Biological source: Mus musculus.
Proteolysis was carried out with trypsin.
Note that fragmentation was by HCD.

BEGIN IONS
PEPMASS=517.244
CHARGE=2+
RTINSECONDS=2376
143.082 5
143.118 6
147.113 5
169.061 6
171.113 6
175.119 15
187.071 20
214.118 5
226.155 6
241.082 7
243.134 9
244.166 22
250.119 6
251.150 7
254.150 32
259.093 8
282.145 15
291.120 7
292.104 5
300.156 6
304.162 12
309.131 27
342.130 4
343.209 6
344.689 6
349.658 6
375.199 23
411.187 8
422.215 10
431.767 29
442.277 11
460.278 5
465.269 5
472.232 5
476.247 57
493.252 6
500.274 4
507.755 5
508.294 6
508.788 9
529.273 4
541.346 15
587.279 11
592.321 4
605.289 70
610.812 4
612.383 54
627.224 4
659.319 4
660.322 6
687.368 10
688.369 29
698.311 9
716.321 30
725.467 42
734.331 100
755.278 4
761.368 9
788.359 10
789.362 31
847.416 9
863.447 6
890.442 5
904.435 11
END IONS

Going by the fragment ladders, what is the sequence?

The precursor at m/z 517.244, charge 2+, has a neutral mass of 1032.473 Da.

Reading the y ions from the C-terminus, with water plus a proton (19.018) as the start:
y1 175.119: +156.101 = R
y2 304.162: +129.043 = E
y3 375.199: +71.037 = A
y4 476.247: +101.048 = T
y5 605.289: +129.042 = E
y6 734.331: +129.042 = E
y7 847.416: +113.085 = L/I
y8 904.435: +57.019 = G
End of the y ladder to MH+: 129.05 = E

For the b series, read from the N-terminus and start from a proton (1.007):
b? 187.071: +186.064 = a gap that could be W, or A + D, or E + G
b? 300.156: +113.085 = L/I

Answer: the peptide is EGIEETAER, with calculated mass 1032.472 Da. Note that the steps do not separate L from I.

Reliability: 99%
Fragment annotation:
* 143.118 = int GI-CO
* 169.061 = b2-H2O
* 171.113 = int GI
* 175.119 = y1
* 187.071 = b2
* 241.082 = int EE-H2O
* 243.134 = int IE
* 259.093 = int EE
* 282.145 = b3-H2O
* 300.156 = b3
* 304.162 = y2
* 375.199 = y3
* 411.187 = b4-H2O
* 476.247 = y4
* 587.279 = y5-H2O
* 605.289 = y5
* 716.321 = y6-H2O
* 734.331 = y6
* 847.416 = y7
* 904.435 = y8
Likely also present: NGHLAVVAPR, charge 2, m/z 517.30; its peaks: b3 309.131, y3 343.209, b4 422.215, y4 442.277, b5 493.252, y5 541.346, b6 592.321, y6 612.383, y7 725.467